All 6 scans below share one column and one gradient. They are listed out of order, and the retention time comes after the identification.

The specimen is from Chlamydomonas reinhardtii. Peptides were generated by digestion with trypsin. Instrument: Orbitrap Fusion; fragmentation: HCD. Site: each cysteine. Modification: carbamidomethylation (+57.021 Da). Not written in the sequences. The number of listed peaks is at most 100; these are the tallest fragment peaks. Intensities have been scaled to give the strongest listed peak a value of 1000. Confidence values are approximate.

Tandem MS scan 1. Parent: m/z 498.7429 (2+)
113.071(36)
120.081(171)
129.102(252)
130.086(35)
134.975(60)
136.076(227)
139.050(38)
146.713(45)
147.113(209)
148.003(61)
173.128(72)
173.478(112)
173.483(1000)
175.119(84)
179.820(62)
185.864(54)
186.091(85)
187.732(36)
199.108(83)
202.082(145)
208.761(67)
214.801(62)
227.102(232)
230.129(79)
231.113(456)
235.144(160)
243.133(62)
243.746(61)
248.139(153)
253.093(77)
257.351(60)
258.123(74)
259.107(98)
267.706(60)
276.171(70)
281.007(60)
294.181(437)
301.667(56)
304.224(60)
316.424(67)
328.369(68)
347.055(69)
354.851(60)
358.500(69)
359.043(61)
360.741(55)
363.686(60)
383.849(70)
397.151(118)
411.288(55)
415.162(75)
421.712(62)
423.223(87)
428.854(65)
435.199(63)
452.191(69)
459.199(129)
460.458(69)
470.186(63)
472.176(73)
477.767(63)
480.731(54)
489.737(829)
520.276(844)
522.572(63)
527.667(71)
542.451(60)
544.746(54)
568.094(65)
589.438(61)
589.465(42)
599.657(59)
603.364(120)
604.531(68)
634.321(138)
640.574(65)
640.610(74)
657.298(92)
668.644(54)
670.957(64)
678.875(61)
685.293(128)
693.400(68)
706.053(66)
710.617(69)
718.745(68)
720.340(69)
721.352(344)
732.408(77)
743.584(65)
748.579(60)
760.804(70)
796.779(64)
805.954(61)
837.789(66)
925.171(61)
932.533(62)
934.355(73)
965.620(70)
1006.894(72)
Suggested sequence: QFSNPEFK
Confidence: very strong, 99%
Lower-ranked matches: nothing close
Fragment annotation:
y4: 520.276
p-H2O^2: 489.737
y2: 294.181
y6: 721.352
y1-H2O: 129.102
y1: 147.113
immonium F: 120.081
a2: 248.139
y5: 634.321
b4-H2O: 459.199
b6-H2O: 685.293
b2-NH3: 259.107
y3: 423.223
b2-H2O: 258.123
y2-H2O: 276.171
y1-NH3: 130.086
RT (min): 49.4

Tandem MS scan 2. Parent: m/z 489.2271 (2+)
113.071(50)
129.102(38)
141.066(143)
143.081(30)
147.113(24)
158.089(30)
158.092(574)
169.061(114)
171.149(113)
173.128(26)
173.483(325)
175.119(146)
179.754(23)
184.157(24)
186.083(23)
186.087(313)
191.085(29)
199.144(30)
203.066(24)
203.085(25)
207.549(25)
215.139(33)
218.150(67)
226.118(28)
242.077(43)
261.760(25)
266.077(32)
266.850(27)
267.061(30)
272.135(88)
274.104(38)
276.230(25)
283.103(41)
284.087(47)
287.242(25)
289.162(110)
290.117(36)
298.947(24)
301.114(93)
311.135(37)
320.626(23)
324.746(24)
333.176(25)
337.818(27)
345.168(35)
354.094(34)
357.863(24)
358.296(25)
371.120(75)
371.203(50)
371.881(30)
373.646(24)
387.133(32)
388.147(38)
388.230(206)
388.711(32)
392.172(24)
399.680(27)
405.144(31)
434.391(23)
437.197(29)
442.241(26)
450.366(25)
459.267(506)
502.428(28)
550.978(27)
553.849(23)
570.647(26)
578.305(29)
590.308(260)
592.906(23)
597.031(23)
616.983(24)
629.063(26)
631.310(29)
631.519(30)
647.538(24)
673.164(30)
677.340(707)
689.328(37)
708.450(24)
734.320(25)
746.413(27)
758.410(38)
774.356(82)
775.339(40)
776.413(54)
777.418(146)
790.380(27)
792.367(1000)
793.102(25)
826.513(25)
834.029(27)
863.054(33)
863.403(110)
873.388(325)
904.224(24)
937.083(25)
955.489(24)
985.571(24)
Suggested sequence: NADSMAVNR
Confidence: very strong, 99%
Lower-ranked matches: nothing close
Fragment annotation:
y7: 792.367
y6: 677.340
a2: 158.092
y4: 459.267
b2: 186.087
y5: 590.308
y3: 388.230
y1: 175.119
b2-NH3: 169.061
y8: 863.403
y2: 289.162
b3: 301.114
y2-NH3: 272.135
y7-H2O: 774.356
b4-NH3: 371.120
y3-NH3: 371.203
b3-NH3: 284.087
b3-H2O: 283.103
y7-NH3: 775.339
internal-ADS: 274.104
b4: 388.147
internal-SMA: 290.117
internal-ADSM: 405.144
y4-NH3: 442.241
internal-MA: 203.085
internal-DS: 203.066
RT (min): 23.1

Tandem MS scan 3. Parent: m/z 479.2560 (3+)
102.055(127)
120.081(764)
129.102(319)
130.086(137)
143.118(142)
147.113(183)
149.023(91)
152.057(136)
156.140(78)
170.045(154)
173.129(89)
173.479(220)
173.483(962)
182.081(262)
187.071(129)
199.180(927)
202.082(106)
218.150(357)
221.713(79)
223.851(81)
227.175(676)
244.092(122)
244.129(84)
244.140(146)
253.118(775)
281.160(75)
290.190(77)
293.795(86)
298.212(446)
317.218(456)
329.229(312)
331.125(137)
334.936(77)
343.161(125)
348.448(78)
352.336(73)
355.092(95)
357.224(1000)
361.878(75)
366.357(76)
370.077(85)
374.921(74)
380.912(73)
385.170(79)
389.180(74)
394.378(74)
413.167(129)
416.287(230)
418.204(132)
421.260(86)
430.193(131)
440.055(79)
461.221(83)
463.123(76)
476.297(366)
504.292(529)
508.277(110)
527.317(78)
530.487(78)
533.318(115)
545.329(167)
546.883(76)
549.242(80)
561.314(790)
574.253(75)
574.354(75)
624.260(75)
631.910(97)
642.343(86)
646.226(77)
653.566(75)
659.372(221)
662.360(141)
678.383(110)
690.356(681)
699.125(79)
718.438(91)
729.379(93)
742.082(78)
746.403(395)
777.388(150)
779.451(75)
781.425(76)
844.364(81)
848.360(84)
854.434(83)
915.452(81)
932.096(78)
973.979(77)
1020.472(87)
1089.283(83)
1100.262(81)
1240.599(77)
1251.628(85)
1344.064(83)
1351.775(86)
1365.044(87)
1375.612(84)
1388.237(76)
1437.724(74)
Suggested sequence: RSLFGESNEVVAK
Confidence: very strong, 99%
Lower-ranked matches: nothing close
Fragment annotation:
b3: 357.224
b5: 561.314
immonium F: 120.081
b6: 690.356
b4: 504.292
y3: 317.218
y7: 746.403
a4: 476.297
y2: 218.150
y1-H2O: 129.102
a3: 329.229
y4: 416.287
y6: 659.372
y1: 147.113
y5: 545.329
b7: 777.388
b2: 244.140
a6: 662.360
internal-ESN: 331.125
y1-NH3: 130.086
internal-SNEV: 430.193
immonium E: 102.055
internal-NEV: 343.161
a5: 533.318
y7-NH3: 729.379
b9: 1020.472
y6-NH3: 642.343
y5-H2O: 527.317
b5^2: 281.160
RT (min): 58.2

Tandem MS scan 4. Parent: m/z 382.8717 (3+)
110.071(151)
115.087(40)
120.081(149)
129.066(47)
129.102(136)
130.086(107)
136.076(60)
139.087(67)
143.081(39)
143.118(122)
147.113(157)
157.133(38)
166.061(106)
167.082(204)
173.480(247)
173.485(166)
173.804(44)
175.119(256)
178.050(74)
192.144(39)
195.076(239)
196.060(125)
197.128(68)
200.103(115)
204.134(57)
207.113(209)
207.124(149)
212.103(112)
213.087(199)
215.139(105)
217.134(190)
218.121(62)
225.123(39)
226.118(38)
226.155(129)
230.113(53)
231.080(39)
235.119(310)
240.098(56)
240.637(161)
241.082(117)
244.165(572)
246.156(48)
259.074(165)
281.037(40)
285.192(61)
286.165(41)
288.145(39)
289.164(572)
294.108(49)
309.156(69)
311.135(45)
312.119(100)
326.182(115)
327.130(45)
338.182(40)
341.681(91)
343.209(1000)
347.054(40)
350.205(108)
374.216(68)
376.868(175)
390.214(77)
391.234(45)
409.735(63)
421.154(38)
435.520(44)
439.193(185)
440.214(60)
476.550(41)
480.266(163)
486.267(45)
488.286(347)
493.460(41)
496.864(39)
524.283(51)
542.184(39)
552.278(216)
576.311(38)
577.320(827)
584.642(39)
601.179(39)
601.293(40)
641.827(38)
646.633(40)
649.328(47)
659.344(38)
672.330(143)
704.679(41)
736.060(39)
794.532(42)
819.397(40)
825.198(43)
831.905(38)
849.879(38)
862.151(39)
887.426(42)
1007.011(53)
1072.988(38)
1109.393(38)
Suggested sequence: QEAAGLPHPAR
Confidence: very strong, 99%
Lower-ranked matches: nothing close
Fragment annotation:
y3: 343.209
y5: 577.320
y5^2: 289.164
y1: 175.119
b6-H2O: 552.278
b5-H2O: 439.193
p-H2O^3: 376.868
y4: 480.266
y4^2: 240.637
immonium H: 110.071
b2-NH3: 241.082
internal-AAG: 200.103
y3-NH3: 326.182
b3-NH3: 312.119
y7^2: 374.216
y8^2: 409.735
b2-H2O: 240.098
a2: 230.113
y2: 246.156
b7-H2O: 649.328
b3-H2O: 311.135
Looks chimeric with: LESFADHTTK/3 at m/z 383.52, with y1 147.113, y4 486.267, y5 601.293, y6 672.330, y7 819.397
RT (min): 33.0

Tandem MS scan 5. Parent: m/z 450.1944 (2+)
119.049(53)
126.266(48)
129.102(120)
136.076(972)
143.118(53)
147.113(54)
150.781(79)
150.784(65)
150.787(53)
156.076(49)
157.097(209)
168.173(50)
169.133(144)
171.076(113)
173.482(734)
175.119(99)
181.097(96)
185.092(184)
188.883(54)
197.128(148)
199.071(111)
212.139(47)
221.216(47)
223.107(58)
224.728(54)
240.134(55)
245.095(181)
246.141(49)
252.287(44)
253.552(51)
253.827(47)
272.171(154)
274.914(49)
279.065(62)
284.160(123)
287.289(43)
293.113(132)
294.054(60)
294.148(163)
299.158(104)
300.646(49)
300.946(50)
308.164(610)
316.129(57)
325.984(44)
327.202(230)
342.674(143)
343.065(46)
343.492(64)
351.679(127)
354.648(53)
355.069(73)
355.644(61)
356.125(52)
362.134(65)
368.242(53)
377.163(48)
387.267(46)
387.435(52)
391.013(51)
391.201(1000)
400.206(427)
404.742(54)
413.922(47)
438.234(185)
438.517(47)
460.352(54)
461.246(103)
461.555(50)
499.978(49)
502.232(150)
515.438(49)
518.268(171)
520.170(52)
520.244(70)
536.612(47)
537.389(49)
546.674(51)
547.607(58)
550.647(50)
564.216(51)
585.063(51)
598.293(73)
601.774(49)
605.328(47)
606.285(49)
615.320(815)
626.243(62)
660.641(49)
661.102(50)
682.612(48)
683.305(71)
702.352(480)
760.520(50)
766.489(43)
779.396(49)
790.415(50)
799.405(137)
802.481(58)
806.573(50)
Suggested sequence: ESYEPM(ox)K
Confidence: very strong, 99%
Lower-ranked matches: nothing close
Fragment annotation:
y3: 391.201
immonium Y: 136.076
y3-CH4SO: 327.202
y2: 294.148
y4-H2O: 502.232
y1-H2O: 129.102
b2-H2O: 199.071
y5: 683.305
y4: 520.244
b3-H2O: 362.134
y1: 147.113
y6-NH3^2: 377.163
Looks chimeric with: VPSPGTGQR/2 at m/z 449.74, with y1 175.119, b2 197.128, b3 284.160, b5 438.234, y4 461.246, y5 518.268, y6 615.320, y7 702.352, y8 799.405
RT (min): 18.0

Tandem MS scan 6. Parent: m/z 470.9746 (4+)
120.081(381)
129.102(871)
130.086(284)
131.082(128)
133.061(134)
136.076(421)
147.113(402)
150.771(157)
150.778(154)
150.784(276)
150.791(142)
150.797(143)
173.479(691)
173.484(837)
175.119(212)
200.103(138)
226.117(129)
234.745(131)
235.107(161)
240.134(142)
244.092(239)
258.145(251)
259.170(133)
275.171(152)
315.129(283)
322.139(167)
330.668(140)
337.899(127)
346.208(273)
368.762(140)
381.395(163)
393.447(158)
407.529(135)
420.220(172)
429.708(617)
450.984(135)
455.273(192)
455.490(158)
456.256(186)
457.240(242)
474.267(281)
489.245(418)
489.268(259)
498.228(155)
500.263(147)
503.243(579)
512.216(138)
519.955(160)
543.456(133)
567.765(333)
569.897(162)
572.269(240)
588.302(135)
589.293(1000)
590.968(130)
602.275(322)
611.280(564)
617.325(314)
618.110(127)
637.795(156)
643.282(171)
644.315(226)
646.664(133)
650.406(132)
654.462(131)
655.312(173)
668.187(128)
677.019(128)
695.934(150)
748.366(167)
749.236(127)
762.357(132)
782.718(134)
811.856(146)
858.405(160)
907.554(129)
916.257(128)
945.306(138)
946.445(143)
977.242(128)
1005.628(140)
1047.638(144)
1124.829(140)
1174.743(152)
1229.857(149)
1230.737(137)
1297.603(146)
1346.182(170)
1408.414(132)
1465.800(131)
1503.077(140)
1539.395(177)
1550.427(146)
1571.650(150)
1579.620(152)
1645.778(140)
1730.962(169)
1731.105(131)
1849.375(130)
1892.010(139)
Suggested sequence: SKGYAHVDFESADQAQK
Confidence: very strong, 99%
Lower-ranked matches: nothing close
Fragment annotation:
y5: 589.293
y1-H2O: 129.102
b8^2: 429.708
b9^2: 503.243
b11^2: 611.280
immonium Y: 136.076
b5-H2O: 489.245
y1: 147.113
immonium F: 120.081
b10^2: 567.765
b11-H2O^2: 602.275
y1-NH3: 130.086
internal-ADQ: 315.129
y4: 474.267
y3: 346.208
y2-NH3: 258.145
y4-NH3: 457.240
y5-NH3: 572.269
b6: 644.315
y4-H2O: 456.256
internal-KGYA: 420.220
b8: 858.405
b12-H2O^2: 637.795
y2: 275.171
y6^2: 330.668
RT (min): 44.7